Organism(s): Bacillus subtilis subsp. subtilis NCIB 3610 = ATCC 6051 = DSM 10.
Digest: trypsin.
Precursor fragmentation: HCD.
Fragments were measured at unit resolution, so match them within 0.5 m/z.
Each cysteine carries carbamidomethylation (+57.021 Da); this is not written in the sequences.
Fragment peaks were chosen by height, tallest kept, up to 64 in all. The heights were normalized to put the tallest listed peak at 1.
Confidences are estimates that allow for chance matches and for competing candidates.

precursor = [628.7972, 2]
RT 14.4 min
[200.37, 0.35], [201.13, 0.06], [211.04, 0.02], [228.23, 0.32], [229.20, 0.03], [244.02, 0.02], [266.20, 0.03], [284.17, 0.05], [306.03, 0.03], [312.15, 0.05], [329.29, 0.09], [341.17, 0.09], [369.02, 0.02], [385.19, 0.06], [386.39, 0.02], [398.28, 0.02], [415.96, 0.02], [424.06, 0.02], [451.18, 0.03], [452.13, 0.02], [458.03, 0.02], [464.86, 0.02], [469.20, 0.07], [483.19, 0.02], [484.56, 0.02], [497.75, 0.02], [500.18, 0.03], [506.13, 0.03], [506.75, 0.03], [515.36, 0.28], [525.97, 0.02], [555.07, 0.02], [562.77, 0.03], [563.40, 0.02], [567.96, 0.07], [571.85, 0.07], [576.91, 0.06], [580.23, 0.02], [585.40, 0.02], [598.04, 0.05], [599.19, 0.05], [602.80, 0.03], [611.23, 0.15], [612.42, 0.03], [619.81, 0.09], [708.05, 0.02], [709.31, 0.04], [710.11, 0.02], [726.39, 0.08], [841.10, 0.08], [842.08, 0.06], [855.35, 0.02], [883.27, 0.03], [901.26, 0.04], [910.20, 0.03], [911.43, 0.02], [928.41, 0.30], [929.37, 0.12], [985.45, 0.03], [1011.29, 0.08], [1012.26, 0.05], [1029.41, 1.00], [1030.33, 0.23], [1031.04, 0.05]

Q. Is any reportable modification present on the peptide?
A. No.

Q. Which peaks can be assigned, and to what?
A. b2 (228.23) | y2-18 (266.20) | y2 (284.17) | b3-17 (312.15) | b3 (329.29) | y3 (341.17) | y4-18 (451.18) | y4 (469.20) | y9(2+) (515.36) | y10(2+) (571.85) | y5-18 (580.23) | parent-18(2+) (619.81) | y6-17 (709.31) | y6 (726.39) | y8 (928.41) | y8 isotope (929.37) | y9 (1029.41) | y9 isotope (1030.33)

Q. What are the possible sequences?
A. NITSDQEQGHK [near certain, 99%]

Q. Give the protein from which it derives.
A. Undecaprenyl-diphosphatase (uppP, P94507), residues 81 to 91.

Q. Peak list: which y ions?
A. y2, y3, y4, y6, y8, y9 and y10.

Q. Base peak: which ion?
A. m/z 1029.41 = y9; the last 9 residues (TSDQEQGHK), charge 1+.

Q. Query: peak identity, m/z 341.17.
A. Identity of m/z 341.17: y3 - the last 3 residues (GHK), charge 1+.